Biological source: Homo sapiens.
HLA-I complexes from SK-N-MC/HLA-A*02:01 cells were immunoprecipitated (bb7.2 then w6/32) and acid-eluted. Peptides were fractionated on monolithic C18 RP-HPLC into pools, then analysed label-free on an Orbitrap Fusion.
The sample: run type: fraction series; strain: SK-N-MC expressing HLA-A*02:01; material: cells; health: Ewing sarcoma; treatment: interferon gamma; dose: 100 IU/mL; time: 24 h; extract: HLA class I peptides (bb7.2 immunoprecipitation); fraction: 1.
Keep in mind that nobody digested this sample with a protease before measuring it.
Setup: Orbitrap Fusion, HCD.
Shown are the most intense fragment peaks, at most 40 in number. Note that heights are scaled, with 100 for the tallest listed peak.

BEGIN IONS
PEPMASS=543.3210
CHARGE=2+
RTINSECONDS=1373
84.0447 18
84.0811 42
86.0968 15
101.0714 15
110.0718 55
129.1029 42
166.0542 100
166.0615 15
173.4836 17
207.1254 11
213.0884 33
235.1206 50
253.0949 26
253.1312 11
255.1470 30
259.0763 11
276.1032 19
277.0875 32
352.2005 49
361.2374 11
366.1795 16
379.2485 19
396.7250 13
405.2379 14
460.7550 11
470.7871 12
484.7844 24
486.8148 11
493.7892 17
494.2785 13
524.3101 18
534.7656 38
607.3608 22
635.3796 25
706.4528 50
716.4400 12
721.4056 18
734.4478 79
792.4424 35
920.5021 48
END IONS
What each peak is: 84.0811 -> immonium K-NH3, 110.0718 -> immonium H, 255.1470 -> y2+, 352.2005 -> y3+, 484.7844 -> b8++, 635.3796 -> b5+, 706.4528 -> a6+, 716.4400 -> b6-H2O+, 734.4478 -> b6+
Candidate sequences:
* RVNHKVPHV (prob. 0.98)
Modifications: none
Molecular formula: C48H80N18O11
Calculated monoisotopic mass: 1084.6254 Da
Explained intensity: 33%
Bonds covered: 4 of 8
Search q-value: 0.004
Likely interfering peptide: KLHDINAQM[Oxidation], 2+, precursor 543.28. Ions: 166.0542 -> y1+, 379.2485 -> b3+, 494.2785 -> b4+, 607.3608 -> b5+, 721.4056 -> b6+, 792.4424 -> b7+, 920.5021 -> b8+